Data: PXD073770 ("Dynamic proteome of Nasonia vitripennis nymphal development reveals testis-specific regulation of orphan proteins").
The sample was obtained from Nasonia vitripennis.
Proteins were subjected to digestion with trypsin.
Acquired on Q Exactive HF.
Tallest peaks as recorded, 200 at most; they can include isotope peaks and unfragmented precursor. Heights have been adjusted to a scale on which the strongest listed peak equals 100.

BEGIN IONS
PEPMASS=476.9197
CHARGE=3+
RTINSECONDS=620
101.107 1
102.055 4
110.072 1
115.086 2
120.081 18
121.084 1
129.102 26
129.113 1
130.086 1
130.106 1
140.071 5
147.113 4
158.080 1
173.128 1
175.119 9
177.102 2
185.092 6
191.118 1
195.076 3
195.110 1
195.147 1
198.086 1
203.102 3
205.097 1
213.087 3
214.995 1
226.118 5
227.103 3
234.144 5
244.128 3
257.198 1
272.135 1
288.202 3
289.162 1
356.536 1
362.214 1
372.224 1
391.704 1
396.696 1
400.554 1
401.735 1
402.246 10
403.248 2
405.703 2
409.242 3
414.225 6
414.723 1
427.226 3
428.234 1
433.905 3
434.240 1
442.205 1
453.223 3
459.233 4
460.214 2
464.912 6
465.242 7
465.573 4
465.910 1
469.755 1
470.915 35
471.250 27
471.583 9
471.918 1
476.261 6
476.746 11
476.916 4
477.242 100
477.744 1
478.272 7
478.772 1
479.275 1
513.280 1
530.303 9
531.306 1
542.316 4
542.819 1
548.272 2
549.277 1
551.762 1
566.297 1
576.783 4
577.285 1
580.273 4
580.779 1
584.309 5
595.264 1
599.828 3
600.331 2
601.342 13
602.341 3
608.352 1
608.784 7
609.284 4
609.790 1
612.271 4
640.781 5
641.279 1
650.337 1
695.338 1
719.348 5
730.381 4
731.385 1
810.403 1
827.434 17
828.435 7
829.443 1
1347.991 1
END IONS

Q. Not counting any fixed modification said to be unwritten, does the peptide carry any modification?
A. No modifications to list.

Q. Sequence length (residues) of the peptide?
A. 12 residues.

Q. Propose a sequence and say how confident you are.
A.
1) ETDKKPEAQNLR 99%

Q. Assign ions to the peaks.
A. 101.11 is Imm-K; 102.06 is a1; 129.11 is Imm-R; 175.12 is y1; 203.10 is a2; 213.09 is b2-H2O; 227.10 is int. PE; 244.13 is int. DK; 257.20 is int. KK; 288.20 is y2; 372.22 is int. DKK; 402.25 is y3; 403.25 is y3 isotope; 405.70 is b7-H2O++; 414.23 is y7++; 414.72 is y7++ isotope; 427.23 is int. AQNL; 433.91 is y11+++; 434.24 is y11+++ isotope; 469.76 is y8-NH3++; 470.92 is p-H2O+++; 471.25 is p-H2O+++ isotope; 471.58 is p-H2O+++ 2nd isotope; 471.92 is p-H2O+++ 3rd isotope; 476.92 is p+++; 513.28 is y4-NH3; 530.30 is y4; 531.31 is y4 isotope; 542.32 is y9++; 542.82 is y9++ isotope; 599.83 is y10++; 600.33 is y10++ isotope; 601.34 is y5; 602.34 is y5 isotope; 730.38 is y6; 731.39 is y6 isotope; 810.40 is b7-H2O; 827.43 is y7; 828.44 is y7 isotope; 829.44 is y7 2nd isotope